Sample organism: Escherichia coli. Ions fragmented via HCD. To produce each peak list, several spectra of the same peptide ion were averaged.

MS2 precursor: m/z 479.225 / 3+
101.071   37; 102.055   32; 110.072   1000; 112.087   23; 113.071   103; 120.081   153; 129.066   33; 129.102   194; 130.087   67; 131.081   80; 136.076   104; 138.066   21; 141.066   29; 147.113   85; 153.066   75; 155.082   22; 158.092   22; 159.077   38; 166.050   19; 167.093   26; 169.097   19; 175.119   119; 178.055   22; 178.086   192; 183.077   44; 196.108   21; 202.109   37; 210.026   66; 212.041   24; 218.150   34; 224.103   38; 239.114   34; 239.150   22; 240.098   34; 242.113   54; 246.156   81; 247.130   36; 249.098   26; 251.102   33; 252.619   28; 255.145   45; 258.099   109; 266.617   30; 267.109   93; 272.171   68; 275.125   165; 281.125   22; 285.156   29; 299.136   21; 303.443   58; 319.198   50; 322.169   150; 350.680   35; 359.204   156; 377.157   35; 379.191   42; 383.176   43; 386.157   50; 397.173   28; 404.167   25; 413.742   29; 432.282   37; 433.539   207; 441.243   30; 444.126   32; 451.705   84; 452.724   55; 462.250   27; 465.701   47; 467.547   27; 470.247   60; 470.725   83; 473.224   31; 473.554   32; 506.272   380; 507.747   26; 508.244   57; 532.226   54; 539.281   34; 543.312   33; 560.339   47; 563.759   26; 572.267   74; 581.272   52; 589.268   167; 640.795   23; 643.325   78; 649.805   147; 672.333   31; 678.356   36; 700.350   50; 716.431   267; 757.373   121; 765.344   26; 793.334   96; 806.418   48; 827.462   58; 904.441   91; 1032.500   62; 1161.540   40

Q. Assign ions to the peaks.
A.
imm(Q) 101.071
imm(E) 102.055
imm(H) 110.072
imm(R-NH3) 112.087
imm(F) 120.081
b2^2+ 138.066
y1-NH3 158.092
y1 175.119
HE-CO internal 239.114
a2 247.130
HE-H2O internal 249.098
y2-NH3 255.145
b4^2+ 266.617
HE internal 267.109
y2 272.171
b2 275.125
y5^2+ 322.169
y6^2+ 350.680
y3 359.204
y7^2+ 379.191
b3-H2O 386.157
b7^2+ 397.173
b3 404.167
y11^3+ 433.539
y8^2+ 452.724
b8^2+ 465.701
p-H2O^3+ 473.224
p-NH3^3+ 473.554
y4 506.272
y9-H2O^2+ 507.747
y9-NH3^2+ 508.244
b4 532.226
y10-H2O^2+ 572.267
y10^2+ 581.272
y11-H2O^2+ 640.795
y5 643.325
y11^2+ 649.805
y6 700.350
y7 757.373
a7 765.344
b7 793.334
y8 904.441
y9 1032.500
y10 1161.540

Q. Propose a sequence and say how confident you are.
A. HHEQFGGHFSPR (confidence 0.99)